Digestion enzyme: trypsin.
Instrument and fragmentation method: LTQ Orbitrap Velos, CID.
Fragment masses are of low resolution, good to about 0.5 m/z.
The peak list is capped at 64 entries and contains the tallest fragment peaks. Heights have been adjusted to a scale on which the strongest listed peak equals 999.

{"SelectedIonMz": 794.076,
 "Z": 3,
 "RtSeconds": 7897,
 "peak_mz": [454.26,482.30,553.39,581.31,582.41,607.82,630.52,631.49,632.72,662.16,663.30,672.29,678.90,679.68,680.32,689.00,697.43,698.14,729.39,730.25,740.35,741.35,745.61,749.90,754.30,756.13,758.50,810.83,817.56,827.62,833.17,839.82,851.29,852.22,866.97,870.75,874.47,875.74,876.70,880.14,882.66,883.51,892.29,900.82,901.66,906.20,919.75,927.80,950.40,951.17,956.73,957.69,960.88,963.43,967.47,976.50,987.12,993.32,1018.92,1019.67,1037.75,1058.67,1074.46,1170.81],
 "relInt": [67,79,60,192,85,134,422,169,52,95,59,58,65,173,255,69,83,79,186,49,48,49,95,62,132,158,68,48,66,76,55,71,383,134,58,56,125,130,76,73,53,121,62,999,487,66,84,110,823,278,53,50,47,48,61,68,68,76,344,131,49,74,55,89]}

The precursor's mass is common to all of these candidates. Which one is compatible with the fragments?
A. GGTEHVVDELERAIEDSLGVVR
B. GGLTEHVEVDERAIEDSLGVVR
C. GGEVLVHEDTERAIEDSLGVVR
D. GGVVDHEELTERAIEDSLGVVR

A, GGTEHVVDELERAIEDSLGVVR. Ion types: b and y; matched: 21 for A, 14 for B, 15 for C and 13 for D.

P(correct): 99%
Fragment matches: 630.52 (y6), 874.47 (y8), 1058.67 (y10), 607.82 (y11++), 729.39 (y13++), 851.29 (y15++), 900.82 (y16++), 950.40 (y17++), 1018.92 (y18++), 679.68 (y18+++), 756.13 (y20+++), 482.30 (b5), 581.31 (b6), 680.32 (b7), 662.16 (b12++), 697.43 (b13++), 754.30 (b14++), 919.75 (b17++), 745.61 (y7 or b14-NH3++), 582.41 (b6 13C), 631.49 (y6 13C)